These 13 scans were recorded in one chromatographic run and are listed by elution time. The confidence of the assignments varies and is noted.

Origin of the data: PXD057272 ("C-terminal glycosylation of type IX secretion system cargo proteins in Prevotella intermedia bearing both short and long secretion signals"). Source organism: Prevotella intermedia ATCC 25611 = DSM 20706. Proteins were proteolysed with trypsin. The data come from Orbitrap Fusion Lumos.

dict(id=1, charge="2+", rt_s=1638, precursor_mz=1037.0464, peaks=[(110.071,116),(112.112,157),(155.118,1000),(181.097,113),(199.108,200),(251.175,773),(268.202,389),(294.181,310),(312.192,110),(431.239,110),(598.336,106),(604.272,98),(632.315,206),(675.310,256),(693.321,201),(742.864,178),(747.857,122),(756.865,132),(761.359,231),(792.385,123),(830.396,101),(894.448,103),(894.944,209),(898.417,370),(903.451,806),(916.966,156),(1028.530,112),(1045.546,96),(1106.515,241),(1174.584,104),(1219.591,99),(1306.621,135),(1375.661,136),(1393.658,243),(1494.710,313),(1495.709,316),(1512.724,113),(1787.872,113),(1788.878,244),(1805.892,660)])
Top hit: (+26.02)-IKPTITSSLAHHESNHFK
Reliability: moderate
Fragment ions:
H immonium: 110.071
a1: 112.112
internal-PT-H2O: 181.097
internal-PT: 199.108
b2-NH3: 251.175
b2: 268.202
y2: 294.181
internal-PTI: 312.192
y3: 431.239
y5: 632.315
y13++: 747.857
y6: 761.359
y16-H2O++: 894.448
y16-NH3++: 894.944
y7: 898.417
y16++: 903.451
parent-NH3++: 1028.530
y9: 1106.515
y10: 1219.591
y11: 1306.621
y12-H2O: 1375.661
y12: 1393.658
y13: 1494.710
y13 M+1: 1495.709
y16-H2O: 1787.872
y16-NH3: 1788.878
y16: 1805.892

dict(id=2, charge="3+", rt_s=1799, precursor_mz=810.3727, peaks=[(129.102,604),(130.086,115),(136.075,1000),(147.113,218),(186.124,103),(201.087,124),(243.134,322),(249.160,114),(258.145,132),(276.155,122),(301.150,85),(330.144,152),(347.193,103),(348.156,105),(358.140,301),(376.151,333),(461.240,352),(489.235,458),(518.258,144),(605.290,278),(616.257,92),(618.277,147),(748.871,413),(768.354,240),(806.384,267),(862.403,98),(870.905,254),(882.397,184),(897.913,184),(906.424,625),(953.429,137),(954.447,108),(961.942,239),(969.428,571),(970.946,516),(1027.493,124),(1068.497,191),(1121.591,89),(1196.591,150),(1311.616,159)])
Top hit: ETYLEAEN(-17.03)GKDKVSNYSGNAEK
Reliability: moderate
Fragment ions:
y1-H2O: 129.102
y1-NH3: 130.086
Y immonium: 136.075
y1: 147.113
internal-GK: 186.124
internal-EA: 201.087
internal-LE: 243.134
y2-H2O: 258.145
y2: 276.155
internal-GKD: 301.150
internal-SGNA: 330.144
y3: 347.193
b3-H2O: 376.151
y4: 461.240
b4-H2O: 489.235
y5: 518.258
y6: 605.290
b5-H2O: 618.277
y14++: 748.871
y7: 768.354
y8: 882.397
y18-NH3++: 953.429
y18++: 961.942
y9: 969.428
y10: 1068.497
y11: 1196.591
y12: 1311.616

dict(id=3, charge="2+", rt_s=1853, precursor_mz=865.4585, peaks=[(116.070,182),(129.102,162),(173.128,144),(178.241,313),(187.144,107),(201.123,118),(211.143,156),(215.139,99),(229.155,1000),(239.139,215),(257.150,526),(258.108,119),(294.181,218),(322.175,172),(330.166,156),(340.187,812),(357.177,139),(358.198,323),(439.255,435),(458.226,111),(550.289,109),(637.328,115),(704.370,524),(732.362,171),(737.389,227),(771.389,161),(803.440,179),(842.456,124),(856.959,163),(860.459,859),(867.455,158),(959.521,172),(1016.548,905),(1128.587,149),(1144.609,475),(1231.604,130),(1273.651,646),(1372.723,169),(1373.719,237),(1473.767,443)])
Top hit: (+42.01)-TITVEQGVGVGETNRK
Reliability: moderate
Fragment ions:
a1: 116.070
y1-H2O: 129.102
internal-TV-CO: 173.128
internal-IT-CO: 187.144
internal-TV: 201.123
internal-IT: 215.139
a2: 229.155
b2-H2O: 239.139
b2: 257.150
internal-EQ: 258.108
internal-TVE: 330.166
b3-H2O: 340.187
internal-VEQ: 357.177
b3: 358.198
b4-H2O: 439.255
internal-TVEQ: 458.226
y12++: 637.328
y6: 704.370
y14++: 737.389
b7: 771.389
y7: 803.440
y8-H2O: 842.456
y8: 860.459
y9: 959.521
y10: 1016.548
y11: 1144.609
y12: 1273.651
y13: 1372.723
y13 M+1: 1373.719
y14: 1473.767

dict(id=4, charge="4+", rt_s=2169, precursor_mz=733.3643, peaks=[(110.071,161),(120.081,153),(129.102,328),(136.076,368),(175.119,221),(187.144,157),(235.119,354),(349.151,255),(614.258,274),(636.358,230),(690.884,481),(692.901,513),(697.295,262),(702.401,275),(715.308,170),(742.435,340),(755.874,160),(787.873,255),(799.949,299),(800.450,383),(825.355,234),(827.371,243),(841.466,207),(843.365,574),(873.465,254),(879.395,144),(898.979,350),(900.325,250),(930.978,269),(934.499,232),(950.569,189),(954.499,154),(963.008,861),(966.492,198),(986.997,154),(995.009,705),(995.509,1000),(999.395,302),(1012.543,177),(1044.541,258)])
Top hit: H(+15.99)PSEFTQVGADM(+15.99)DVIVLEIDKENRR
Reliability: very weak
Other possibilities: HP(+15.99)SEFTQVGADM(+15.99)DVIVLEIDKENRR (very weak)
Too few site-determining ions to place the modification firmly.
Fragment ions for the leading candidate:
H immonium: 110.071
F immonium: 120.081
y1: 175.119
b6-H2O++: 349.151
b5: 614.258
y10++: 636.358
y11++: 692.901
b6-H2O: 697.295
y5: 702.401
b6: 715.308
y12++: 742.435
y13++: 799.949
y13++ M+1: 800.450
b7-H2O: 825.355
y14-CH4SO++: 841.466
b7: 843.365
y14++: 873.465
y15-CH4SO++: 898.979
y15++: 930.978
y16-CH4SO++: 934.499
y17-CH4SO++: 963.008
y16++: 966.492
y17++: 995.009
y17++ M+1: 995.509
y18-CH4SO++: 1012.543
y18++: 1044.541

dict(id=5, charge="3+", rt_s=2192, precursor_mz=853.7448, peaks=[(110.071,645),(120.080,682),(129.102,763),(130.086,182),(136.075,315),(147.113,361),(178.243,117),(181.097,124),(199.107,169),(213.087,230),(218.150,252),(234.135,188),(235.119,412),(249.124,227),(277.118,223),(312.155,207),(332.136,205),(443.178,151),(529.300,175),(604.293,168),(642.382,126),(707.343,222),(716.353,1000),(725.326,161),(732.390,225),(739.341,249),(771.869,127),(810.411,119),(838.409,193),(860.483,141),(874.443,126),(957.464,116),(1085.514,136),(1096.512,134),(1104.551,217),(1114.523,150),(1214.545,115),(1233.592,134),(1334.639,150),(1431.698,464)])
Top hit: HPDVFELFE(+14.02)PTEDEKKEQEAK
Reliability: strong
Theoretical neutral mass: 2558.2177 Da
From protein: Succinate--CoA ligase [ADP-forming] subunit beta (sucC, A0A1P8JJ18)
Residues: 219-239
Species: Prevotella intermedia
Fragment ions:
H immonium: 110.071
F immonium: 120.080
y1-H2O: 129.102
y1-NH3: 130.086
y1: 147.113
internal-PT-H2O: 181.097
internal-PT: 199.107
internal-PD: 213.087
y2: 218.150
b2: 235.119
internal-FE-CO: 249.124
internal-FE: 277.118
internal-PDV: 312.155
b3-H2O: 332.136
internal-PTED: 443.178
y5: 604.293
y12-H2O++: 707.343
y12++: 716.353
b6: 725.326
y6: 732.390
a7: 810.411
b7: 838.409
y7: 860.483
y9: 1104.551
y10: 1233.592
y11: 1334.639
y12: 1431.698

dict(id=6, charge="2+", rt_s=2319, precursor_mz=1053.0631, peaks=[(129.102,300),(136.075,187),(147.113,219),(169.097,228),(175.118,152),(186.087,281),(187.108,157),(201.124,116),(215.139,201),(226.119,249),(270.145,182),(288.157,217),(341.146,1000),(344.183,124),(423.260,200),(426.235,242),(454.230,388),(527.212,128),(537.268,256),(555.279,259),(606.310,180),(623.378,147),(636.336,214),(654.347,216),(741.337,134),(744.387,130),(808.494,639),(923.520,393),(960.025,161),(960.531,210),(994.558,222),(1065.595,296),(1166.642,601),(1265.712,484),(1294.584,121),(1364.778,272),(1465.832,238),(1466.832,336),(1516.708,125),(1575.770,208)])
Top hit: GQ(+0.98)PAGDLTVVTAADGKTVYLK
Reliability: moderate
Other possibilities: GQPAGDLTVVTAADGKTVYLK as its M+1 isotope (very weak)
The extra dalton could be deamidation or an isotope peak.
Fragment ions for the leading candidate:
y1-H2O: 129.102
Y immonium: 136.075
y1: 147.113
internal-PA: 169.097
internal-TV: 201.124
internal-LT: 215.139
internal-PAG: 226.119
internal-PAGD: 341.146
y3: 423.260
internal-PAGDL: 454.230
b6: 527.212
internal-PAGDLT: 555.279
y5: 623.378
b8: 741.337
y7: 808.494
y8: 923.520
y19++: 960.025
y19++ M+1: 960.531
y9: 994.558
y10: 1065.595
y11: 1166.642
y12: 1265.712
y13: 1364.778
y14: 1465.832
y14 M+1: 1466.832

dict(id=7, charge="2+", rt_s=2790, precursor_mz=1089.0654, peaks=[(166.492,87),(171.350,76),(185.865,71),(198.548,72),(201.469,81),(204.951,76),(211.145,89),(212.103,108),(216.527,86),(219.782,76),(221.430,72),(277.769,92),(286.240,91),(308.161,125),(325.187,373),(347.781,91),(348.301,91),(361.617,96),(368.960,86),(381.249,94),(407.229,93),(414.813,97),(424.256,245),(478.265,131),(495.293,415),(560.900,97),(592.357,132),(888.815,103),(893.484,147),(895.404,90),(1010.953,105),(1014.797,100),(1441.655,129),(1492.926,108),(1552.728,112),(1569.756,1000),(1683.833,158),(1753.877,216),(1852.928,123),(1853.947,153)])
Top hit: none found

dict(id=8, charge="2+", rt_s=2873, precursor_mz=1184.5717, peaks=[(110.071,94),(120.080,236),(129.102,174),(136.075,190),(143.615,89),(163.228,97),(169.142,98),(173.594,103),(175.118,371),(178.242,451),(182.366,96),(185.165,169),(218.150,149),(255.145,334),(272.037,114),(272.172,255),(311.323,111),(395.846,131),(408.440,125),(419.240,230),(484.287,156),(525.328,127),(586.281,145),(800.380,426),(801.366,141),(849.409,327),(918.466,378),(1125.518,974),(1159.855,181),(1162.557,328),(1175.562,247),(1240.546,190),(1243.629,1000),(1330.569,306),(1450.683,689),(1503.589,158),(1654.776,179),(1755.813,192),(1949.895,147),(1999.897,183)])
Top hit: IVRDETGFPLDFETEGE(+14.02)FPR
Reliability: weak
Other possibilities: IVRDETGFPLDFETE(+14.02)GEFPR (weak)
Too few site-determining ions to place the modification firmly.
Fragment ions for the leading candidate:
F immonium: 120.080
y1: 175.118
a2: 185.165
y2-NH3: 255.145
y2: 272.172
y3: 419.240
b4: 484.287
y7: 849.409
b8: 918.466
y9: 1125.518
parent-H2O++: 1175.562
y10: 1240.546
b11: 1243.629
y12: 1450.683
y14: 1654.776
y15: 1755.813
b17: 1949.895
y17: 1999.897

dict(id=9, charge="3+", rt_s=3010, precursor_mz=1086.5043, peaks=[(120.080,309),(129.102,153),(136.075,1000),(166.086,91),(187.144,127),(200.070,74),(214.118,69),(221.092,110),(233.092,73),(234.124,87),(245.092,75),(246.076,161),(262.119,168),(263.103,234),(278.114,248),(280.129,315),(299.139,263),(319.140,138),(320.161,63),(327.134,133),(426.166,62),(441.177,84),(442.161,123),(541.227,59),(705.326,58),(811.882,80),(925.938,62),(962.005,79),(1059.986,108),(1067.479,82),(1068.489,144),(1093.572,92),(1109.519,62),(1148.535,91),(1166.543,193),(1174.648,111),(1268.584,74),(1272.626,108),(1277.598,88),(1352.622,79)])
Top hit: EDKADK(+57.02)DAHVWGVNLDGNNVNFGVYYNF
Reliability: very weak
Other possibilities: EDKADKDAH(+57.02)VWGVNLDGNNVNFGVYYNF (very weak)
Too few site-determining ions to place the modification firmly.
Fragment ions for the leading candidate:
F immonium: 120.080
Y immonium: 136.075
y1: 166.086
internal-VN: 214.118
y2-H2O: 262.119
y2-NH3: 263.103
internal-YN: 278.114
y2: 280.129
internal-YY-CO: 299.139
internal-NFG: 319.140
internal-GVY: 320.161
internal-YY: 327.134
y3-NH3: 426.166
internal-YYN: 441.177
b5-H2O: 541.227
y5: 705.326
b14++: 811.882
b16++: 925.938
b19-NH3++: 1059.986
b9: 1067.479
b19++: 1068.489
b20-NH3++: 1109.519
b10-H2O: 1148.535
b10: 1166.543
b23-NH3++: 1268.584
b11: 1352.622

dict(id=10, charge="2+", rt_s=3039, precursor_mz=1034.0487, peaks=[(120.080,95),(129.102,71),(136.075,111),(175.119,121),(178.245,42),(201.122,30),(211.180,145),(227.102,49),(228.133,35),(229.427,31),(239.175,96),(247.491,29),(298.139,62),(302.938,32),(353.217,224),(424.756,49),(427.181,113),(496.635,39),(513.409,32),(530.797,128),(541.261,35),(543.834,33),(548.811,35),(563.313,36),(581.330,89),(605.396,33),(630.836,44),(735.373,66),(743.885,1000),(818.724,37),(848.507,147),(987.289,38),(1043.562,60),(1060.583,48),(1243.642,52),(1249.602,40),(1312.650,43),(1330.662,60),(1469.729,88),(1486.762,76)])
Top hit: (+26.02)-VINLDPEAEPDIYGAIRR
Reliability: weak
Fragment ions:
Y immonium: 136.075
y1: 175.119
a2: 211.180
internal-PE: 227.102
internal-IN: 228.133
b2: 239.175
internal-PEA: 298.139
b3: 353.217
internal-PEAE: 427.181
y9++: 530.797
b5-H2O: 563.313
b5: 581.330
y11++: 630.836
y13-NH3++: 735.373
y13++: 743.885
y7: 848.507
y9-NH3: 1043.562
y9: 1060.583
y11-NH3: 1243.642
y13-NH3: 1469.729
y13: 1486.762

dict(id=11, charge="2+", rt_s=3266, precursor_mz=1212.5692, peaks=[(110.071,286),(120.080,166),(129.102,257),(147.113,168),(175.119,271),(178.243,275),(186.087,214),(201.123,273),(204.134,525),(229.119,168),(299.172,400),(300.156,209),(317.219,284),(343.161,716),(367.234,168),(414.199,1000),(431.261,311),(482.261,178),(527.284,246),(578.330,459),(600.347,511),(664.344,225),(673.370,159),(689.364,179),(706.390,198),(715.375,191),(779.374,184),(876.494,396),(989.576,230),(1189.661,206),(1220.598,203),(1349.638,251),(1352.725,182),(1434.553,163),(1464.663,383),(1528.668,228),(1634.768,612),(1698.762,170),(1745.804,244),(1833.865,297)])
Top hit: DLNALAQGLDENTE(+14.02)FDM(+15.99)LQTR
Reliability: very weak
Other possibilities: DLNALAQGLDE(+14.02)NTEFDM(+15.99)LQTR (very weak)
Too few site-determining ions to place the modification firmly.
Fragment ions for the leading candidate:
F immonium: 120.080
y1: 175.119
a2: 201.123
b2: 229.119
internal-LNA: 299.172
b3: 343.161
b4: 414.199
b5: 527.284
y5-CH4SO: 600.347
y5: 664.344
y6-CH4SO: 715.375
y6: 779.374
y10-CH4SO: 1220.598
y11-CH4SO: 1349.638
y12-CH4SO: 1464.663
y12: 1528.668
y14-CH4SO: 1634.768
y14: 1698.762
y16-CH4SO: 1833.865

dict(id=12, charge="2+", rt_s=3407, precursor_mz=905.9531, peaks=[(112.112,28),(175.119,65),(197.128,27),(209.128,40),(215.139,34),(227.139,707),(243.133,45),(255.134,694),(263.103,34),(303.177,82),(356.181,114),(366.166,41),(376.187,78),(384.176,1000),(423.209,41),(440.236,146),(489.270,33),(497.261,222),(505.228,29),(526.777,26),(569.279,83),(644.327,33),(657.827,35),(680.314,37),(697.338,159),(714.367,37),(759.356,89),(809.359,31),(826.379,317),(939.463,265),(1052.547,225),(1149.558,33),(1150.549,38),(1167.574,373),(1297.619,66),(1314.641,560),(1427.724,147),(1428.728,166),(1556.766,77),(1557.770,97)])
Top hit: (+26.02)-DLEIFDLIEQEHQR
Reliability: strong
Theoretical neutral mass: 1809.8897 Da
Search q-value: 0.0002
From protein: Serine hydroxymethyltransferase (glyA, A0A2G8I1R4)
Residues: 4-17
Species: Prevotella intermedia
Fragment ions:
y1: 175.119
internal-LE-CO: 215.139
a2: 227.139
internal-LE: 243.133
b2: 255.134
internal-FD: 263.103
y2: 303.177
a3: 356.181
b3-H2O: 366.166
internal-IFD: 376.187
b3: 384.176
y3-NH3: 423.209
y3: 440.236
internal-IFDL: 489.270
b4: 497.261
internal-EIFD: 505.228
y8++: 526.777
y4: 569.279
b5: 644.327
y10++: 657.827
y5-NH3: 680.314
y5: 697.338
y11++: 714.367
b6: 759.356
y6-NH3: 809.359
y6: 826.379
y7: 939.463
y8: 1052.547
y9-H2O: 1149.558
y9-NH3: 1150.549
y9: 1167.574
y10-NH3: 1297.619
y10: 1314.641
y11: 1427.724
y11 M+1: 1428.728
y12: 1556.766
y12 M+1: 1557.770

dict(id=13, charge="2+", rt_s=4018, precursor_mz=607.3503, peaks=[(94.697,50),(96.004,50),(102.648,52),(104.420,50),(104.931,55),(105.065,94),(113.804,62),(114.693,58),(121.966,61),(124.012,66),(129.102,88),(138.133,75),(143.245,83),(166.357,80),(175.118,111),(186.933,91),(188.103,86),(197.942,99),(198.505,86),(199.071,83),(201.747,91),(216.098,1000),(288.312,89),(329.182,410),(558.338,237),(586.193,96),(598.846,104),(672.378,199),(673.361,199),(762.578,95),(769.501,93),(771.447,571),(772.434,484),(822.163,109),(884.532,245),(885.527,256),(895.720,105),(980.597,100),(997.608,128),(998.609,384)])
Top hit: SQLIVN(+0.98)GNVIR
Reliability: strong
Theoretical neutral mass: 1212.6826 Da
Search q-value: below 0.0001
Fragment ions:
y1: 175.118
a2: 188.103
b2-NH3: 199.071
b2: 216.098
b3: 329.182
y5: 558.338
parent-NH3++: 598.846
y6: 673.361
y7: 772.434
y8: 885.527
y9: 998.609